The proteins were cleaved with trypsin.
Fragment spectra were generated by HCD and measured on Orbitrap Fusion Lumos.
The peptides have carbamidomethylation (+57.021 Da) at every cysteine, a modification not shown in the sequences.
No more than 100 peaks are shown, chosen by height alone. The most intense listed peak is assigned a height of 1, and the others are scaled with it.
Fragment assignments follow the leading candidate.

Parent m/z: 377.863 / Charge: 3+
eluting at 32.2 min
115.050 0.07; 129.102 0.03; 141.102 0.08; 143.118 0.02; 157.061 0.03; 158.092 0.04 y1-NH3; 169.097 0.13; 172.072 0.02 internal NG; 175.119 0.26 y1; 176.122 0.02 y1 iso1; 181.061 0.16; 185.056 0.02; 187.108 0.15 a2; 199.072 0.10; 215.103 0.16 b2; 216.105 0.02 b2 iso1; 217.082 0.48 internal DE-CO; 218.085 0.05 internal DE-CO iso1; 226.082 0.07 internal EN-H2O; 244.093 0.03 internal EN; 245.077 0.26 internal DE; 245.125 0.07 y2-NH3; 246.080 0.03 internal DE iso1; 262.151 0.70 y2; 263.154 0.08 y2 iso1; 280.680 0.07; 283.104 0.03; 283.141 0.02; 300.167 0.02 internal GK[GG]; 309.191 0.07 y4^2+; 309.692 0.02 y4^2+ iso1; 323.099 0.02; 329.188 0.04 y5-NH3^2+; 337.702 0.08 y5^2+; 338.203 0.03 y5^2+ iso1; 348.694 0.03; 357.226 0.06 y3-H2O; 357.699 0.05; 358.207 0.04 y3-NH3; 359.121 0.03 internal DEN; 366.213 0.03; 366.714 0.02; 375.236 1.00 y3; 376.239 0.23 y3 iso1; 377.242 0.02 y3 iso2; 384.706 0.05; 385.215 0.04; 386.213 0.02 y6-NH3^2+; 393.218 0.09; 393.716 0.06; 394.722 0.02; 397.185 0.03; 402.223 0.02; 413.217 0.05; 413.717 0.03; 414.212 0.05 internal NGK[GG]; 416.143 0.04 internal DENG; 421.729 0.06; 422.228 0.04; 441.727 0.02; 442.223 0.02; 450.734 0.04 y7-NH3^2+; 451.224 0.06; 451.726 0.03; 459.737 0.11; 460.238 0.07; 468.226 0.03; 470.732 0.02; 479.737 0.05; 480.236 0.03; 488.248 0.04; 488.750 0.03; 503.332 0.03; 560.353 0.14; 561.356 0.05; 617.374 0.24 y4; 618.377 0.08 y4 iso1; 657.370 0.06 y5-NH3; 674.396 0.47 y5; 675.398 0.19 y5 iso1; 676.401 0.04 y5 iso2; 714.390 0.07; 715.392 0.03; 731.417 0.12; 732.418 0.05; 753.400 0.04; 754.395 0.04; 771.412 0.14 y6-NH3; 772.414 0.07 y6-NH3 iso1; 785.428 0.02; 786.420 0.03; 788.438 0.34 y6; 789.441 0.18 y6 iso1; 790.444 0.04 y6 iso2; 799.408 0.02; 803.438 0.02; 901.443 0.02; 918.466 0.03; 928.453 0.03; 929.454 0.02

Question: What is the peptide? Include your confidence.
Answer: VDENGK[GG]ISR
Confidence in the match: firm, 99%

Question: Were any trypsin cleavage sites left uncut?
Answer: It has none.

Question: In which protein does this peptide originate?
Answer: Ubiquitin-ribosomal protein eS31 fusion protein (RPS27A, P62979), residues 108 to 116.

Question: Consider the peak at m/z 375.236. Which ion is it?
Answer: Ion y3 is the peak at m/z 375.236: the last 3 residues (ISR), charge 1+.

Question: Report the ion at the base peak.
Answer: The annotation at m/z 375.236 is y3, which stands for the last 3 residues (ISR), charge 1+.